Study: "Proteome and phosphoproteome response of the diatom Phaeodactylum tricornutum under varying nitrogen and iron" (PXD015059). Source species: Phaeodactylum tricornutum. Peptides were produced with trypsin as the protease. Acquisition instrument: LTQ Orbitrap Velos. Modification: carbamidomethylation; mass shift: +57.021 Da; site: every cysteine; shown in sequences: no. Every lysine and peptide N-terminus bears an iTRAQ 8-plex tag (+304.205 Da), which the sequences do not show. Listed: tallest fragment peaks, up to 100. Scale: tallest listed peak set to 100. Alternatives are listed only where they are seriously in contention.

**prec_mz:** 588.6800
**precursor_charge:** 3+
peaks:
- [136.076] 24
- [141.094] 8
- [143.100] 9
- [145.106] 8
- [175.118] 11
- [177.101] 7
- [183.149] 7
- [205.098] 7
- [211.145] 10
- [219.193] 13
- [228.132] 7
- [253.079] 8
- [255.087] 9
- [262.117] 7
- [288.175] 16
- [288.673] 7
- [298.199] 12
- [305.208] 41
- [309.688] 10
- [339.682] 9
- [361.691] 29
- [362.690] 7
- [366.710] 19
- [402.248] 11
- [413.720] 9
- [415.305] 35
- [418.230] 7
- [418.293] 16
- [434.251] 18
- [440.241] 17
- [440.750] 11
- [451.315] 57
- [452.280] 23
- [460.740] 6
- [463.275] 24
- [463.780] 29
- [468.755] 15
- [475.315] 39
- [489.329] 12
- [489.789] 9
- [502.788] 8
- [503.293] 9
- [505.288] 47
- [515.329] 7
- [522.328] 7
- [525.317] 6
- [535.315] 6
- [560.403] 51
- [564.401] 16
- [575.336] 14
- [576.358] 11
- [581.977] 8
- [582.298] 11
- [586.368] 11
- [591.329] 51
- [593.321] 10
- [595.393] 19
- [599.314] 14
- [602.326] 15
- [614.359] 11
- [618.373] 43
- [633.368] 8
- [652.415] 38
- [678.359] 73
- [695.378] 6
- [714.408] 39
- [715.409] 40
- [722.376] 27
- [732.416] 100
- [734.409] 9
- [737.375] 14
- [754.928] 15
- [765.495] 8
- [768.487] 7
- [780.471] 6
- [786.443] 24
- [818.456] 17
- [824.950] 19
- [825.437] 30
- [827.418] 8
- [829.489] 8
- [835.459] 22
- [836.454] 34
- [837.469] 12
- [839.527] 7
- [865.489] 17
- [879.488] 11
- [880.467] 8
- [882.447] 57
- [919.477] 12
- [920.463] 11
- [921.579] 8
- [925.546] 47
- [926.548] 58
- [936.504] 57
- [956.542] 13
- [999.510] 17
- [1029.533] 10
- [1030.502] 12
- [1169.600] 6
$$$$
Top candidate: STTTIGLAQ(+0.98)ALGAVR
How sure: moderate, 75%
Other possibilities: none in contention
Labelled peaks:
m/z 175.12: y1
m/z 402.25: y4
m/z 515.33: y5
m/z 535.32: y11++
m/z 586.37: y6
m/z 695.38: b4
m/z 715.41: y7
m/z 786.44: y8
m/z 865.49: b6
m/z 956.54: y10